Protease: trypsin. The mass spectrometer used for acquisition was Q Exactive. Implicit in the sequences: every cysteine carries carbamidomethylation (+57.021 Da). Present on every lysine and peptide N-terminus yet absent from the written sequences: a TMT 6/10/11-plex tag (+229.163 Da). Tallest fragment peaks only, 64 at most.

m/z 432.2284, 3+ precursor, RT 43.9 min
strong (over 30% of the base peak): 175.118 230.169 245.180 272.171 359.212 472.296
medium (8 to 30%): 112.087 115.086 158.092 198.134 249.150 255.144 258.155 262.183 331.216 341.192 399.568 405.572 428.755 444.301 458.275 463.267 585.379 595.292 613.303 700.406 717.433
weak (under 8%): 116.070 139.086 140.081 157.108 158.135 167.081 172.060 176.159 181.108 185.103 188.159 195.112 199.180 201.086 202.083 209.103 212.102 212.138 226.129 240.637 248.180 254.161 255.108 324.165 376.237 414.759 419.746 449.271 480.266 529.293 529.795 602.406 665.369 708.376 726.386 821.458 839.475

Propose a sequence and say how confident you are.
1) ELEVRS[Phospho]PR: 99%

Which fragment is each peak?
imm R-NH3 at 112.087 | y1-H2O at 157.108 | y1-NH3 at 158.092 | y1 at 175.118 | whole tag at 230.169 | y4-H3PO4++ at 249.150 | y2-H2O at 254.161 | y2-NH3 at 255.144 | y2 at 272.171 | a1 at 331.216 | y3-H3PO4 at 341.192 | b1 at 359.212 | precursor-H3PO4+++ at 399.568 | b5++ at 428.755 | a2 at 444.301 | b6-H3PO4++ at 463.267 | b2 at 472.296 | b4 at 700.406 | b5-NH3 at 839.475

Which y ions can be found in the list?
y1 and y2.

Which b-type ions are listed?
b1, b2, b4 and b5.

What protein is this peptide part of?
Dolichol-phosphate mannosyltransferase subunit 1 (DPM1, O60762), residues 16 to 23.